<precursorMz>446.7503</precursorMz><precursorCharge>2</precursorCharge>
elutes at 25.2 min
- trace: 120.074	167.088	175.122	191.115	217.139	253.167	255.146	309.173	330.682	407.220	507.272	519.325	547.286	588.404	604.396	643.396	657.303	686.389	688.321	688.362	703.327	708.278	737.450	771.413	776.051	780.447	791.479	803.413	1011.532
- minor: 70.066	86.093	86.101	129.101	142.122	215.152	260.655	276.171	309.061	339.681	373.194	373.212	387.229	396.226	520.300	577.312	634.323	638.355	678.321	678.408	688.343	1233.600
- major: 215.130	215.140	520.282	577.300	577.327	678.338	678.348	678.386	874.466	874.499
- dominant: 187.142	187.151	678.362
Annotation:
mz,ion
175.122,y1+
276.171,y2+
520.282,y4+
577.312,y5+
678.362,y6+
339.681,y6++
396.226,y7++
215.140,b2+
373.212,b4+
330.682,y6-H2O++
187.142,a2+
70.066,P immonium
Leading candidate: TLTGPFTR
Match confidence: 99%
Modifications: none | Formula: C40H65N11O12 | Calculated mass: 891.4814 Da | Cleavages seen: 6 of 7 | Protein match: VCBS repeat-containing protein (SGL43_01543, A0ABN8V0A0) | Protein positions: 192-199 | Organism: Streptomyces globisporus | Neutral mass: 891.486 Da

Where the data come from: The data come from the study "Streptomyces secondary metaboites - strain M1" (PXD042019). Sample origin: Streptomyces globisporus. Sample details: strain: M1 (rhizosphere isolate); material: mycelium (intracellular proteins); time: 3 days; extract: tryptic/Lys-C peptides of TCA-precipitated protein. Proteins were digested with trypsin. The instrument was TripleTOF 5600.